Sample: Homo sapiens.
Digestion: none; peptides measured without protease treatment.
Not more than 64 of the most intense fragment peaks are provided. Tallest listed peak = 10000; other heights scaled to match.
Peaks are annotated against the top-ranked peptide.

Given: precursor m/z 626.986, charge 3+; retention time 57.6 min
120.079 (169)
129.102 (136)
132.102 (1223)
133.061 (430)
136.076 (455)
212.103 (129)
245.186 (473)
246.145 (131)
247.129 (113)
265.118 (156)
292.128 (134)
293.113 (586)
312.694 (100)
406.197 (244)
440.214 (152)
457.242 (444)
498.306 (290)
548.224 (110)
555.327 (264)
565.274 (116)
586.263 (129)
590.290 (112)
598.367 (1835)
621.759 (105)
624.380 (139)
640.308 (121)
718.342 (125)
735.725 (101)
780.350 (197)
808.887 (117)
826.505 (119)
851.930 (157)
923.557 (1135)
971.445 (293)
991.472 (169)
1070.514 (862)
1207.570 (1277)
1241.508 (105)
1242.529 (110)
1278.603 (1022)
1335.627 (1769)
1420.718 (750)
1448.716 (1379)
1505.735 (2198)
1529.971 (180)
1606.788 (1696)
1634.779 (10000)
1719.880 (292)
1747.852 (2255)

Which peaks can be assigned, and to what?
* 132.102 = y1
* 245.186 = y2
* 971.445 = b8
* 1070.514 = b9
* 1207.570 = b10
* 1278.603 = b11
* 1335.627 = b12
* 1448.716 = b13
* 1505.735 = b14
* 1634.779 = b15
* 1747.852 = b16
* 1420.718 = y13-NH3
* 808.887 = b15-H2O^2+
* 1606.788 = a15

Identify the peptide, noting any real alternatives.
1. AEQLRDEEVHAGLGELL (prob. 0.99)

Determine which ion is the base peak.
The annotation at m/z 1634.779 is b15, which stands for the first 15 residues (AEQLRDEEVHAGLGE), charge 1+.